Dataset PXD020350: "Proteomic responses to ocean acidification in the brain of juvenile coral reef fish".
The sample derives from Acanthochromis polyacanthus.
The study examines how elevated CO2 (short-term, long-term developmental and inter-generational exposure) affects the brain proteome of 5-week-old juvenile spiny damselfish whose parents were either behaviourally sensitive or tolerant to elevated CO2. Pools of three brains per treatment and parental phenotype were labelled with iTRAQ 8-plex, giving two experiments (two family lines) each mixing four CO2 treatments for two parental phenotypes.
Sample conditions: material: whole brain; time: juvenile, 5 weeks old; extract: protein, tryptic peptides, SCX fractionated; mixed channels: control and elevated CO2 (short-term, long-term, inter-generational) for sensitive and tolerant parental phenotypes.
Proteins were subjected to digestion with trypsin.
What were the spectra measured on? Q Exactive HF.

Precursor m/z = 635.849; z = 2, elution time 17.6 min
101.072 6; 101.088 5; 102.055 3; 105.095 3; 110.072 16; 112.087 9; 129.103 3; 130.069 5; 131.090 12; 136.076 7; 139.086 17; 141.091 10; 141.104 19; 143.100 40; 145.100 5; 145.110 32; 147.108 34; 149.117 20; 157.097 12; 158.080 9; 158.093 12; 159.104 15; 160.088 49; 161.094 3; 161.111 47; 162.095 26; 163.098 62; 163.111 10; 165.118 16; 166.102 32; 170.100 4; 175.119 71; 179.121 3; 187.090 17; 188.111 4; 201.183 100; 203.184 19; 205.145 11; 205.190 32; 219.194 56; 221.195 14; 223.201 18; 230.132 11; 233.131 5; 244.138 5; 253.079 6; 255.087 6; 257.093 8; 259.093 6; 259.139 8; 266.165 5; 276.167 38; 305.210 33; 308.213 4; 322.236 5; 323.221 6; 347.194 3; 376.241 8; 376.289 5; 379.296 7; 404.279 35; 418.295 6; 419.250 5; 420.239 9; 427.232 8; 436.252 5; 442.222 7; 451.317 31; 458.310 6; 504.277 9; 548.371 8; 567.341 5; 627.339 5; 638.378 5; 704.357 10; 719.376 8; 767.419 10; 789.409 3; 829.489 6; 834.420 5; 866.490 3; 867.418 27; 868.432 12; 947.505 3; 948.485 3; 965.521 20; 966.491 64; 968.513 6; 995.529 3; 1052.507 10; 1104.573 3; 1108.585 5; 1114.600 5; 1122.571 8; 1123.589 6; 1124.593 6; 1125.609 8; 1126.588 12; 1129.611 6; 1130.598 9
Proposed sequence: [iTRAQ8plex]-VYAEVETR
Certainty: very high, 99%
Other candidates: none
Modified residues: an iTRAQ 8-plex tag on the N-terminus | Intensity explained: 20% | Bond coverage: 7 of 7 | From protein: Exocyst complex component 2 (A0A3Q1ESG7) | Organism: Acanthochromis polyacanthus | Observed mass: 1269.683 Da | Order not shown by the fragments: none
Assigned peaks:
ion	m/z
y1	175.12
y2	276.17
y4	504.28
y6	704.36
y7	867.42
b1	404.28
b2	567.34
b3	638.38
b4	767.42
b5	866.49
b6	995.53
y1-NH3	158.09
y2-NH3	259.14
a1	376.29
parent-NH3^2+	627.34
immonium E	102.06
immonium R-NH3	112.09
immonium Y	136.08
cleaved tag	305.21